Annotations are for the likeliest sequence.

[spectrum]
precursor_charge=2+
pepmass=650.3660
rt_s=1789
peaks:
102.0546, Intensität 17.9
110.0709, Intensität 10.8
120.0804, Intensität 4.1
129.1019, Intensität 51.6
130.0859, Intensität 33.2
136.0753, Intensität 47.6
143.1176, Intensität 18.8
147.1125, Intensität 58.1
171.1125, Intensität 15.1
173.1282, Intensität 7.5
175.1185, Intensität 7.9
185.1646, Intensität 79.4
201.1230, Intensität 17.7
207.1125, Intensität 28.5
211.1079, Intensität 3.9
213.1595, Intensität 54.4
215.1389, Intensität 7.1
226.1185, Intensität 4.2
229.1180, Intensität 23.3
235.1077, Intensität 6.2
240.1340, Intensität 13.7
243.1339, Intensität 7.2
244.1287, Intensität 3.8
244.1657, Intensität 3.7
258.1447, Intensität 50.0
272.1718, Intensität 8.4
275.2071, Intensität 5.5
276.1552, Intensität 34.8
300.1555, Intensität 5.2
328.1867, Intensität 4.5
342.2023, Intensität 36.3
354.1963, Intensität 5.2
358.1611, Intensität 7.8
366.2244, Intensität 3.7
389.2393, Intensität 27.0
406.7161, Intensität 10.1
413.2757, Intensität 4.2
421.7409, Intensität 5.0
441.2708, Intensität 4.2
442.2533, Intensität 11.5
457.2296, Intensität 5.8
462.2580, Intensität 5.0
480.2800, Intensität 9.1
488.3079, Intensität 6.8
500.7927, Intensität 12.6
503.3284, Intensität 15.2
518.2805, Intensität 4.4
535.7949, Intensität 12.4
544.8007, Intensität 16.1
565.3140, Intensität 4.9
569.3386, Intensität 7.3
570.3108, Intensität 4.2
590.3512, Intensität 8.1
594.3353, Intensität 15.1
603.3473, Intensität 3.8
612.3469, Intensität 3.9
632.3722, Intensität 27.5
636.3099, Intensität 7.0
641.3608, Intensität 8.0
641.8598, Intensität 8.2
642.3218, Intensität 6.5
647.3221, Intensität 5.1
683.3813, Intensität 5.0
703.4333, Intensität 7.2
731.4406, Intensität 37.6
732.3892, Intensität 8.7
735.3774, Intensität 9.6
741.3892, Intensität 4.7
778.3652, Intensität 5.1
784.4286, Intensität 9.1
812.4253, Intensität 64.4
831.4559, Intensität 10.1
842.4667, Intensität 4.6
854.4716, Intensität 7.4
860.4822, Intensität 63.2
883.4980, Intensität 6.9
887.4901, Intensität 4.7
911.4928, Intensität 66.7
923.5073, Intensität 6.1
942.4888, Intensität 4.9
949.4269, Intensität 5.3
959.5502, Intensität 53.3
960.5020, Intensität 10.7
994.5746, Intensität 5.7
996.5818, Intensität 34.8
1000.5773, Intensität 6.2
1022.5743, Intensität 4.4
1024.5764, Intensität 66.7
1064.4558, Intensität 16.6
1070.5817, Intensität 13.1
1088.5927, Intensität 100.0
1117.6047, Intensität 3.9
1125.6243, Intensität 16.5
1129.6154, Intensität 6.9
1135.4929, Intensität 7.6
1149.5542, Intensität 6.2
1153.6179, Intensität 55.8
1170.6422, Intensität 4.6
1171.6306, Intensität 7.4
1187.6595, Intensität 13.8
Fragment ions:
911.4928	b8
1024.5764	b9
812.4253	b7
147.1125	y1
1153.6179	b10
129.1019	y1-H2O
258.1447	y2-H2O
276.1552	y2
996.5818	a9
130.0859	y1-NH3
389.2393	y3
143.1176	a2
102.0546	imm E
1125.6243	a10
171.1125	b2
500.7927	y8++
406.7161	b7++
784.4286	a7
641.8598	prec-H2O++ iso1
641.3608	prec-H2O++
569.3386	b5
1129.6154	y9
883.4980	a8
488.3079	y4
1000.5773	y8
300.1555	b3
683.3813	b6
565.3140	y9++
887.4901	y7
Interpretation: GLEIRNEVLEK [99%]
Mods: none
Precursor mass error: -1.5 ppm
Matched intensity: 42%
Bonds covered: 9 of 10
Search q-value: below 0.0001
Residues whose order the peaks leave open: G1-L2
Probably mixed in: IVEVEVESLRK, 2+, precursor 650.87. Ions: b2 213.1595, b3 342.2023, b4 441.2708, y4 503.3284, b5 570.3108, y5 632.3722, y6 731.4406, y7 860.4822, y8 959.5502, y9 1088.5927, y10 1187.6595

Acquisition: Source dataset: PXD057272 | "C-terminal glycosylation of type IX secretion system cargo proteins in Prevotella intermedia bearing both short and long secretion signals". Sample source (organism): Prevotella intermedia ATCC 25611 = DSM 20706. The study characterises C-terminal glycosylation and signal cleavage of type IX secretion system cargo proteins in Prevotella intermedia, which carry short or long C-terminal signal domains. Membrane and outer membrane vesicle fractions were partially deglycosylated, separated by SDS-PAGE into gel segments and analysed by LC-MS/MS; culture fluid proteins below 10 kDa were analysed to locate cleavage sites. Sample conditions: strain: ATCC 25611; medium: brain-heart infusion and tryptic soy broth with hemin, vitamin K and cysteine; time: 24 h growth. Enzymatic digestion was performed using trypsin. Instrument: Orbitrap Fusion Lumos.